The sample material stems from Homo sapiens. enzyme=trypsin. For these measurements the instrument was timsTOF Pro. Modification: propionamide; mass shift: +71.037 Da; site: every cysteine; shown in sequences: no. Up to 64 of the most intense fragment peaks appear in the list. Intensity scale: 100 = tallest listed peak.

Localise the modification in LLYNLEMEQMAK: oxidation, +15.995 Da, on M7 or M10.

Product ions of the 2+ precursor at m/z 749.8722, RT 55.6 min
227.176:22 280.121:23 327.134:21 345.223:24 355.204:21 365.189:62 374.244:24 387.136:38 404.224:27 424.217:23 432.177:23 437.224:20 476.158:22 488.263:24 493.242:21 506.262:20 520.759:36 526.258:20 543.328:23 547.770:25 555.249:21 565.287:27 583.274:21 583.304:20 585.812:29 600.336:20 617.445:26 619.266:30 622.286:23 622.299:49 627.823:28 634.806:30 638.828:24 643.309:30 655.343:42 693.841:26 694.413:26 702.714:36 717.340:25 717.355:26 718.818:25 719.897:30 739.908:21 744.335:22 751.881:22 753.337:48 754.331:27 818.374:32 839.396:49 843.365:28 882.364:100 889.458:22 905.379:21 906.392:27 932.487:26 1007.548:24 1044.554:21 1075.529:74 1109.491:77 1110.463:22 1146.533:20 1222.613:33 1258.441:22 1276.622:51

The evidence from y3 at 365.189, y4 at 493.242 and y5 at 622.286 fits M10 and not M7. Answer: M10 (LLYNLEMEQM(ox)AK).

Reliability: 99%
Peaks accounted for:
y3 +M(ox)AK: 365.19
y4 +Q: 493.24
y5 +E: 622.29
y6 +M: 753.34
y7 +E: 882.36
y9 +NL: 1109.49
y9(2+): 555.25
b2 +LL: 227.18
y7-CH4SO: 818.37
b5-NH3: 600.34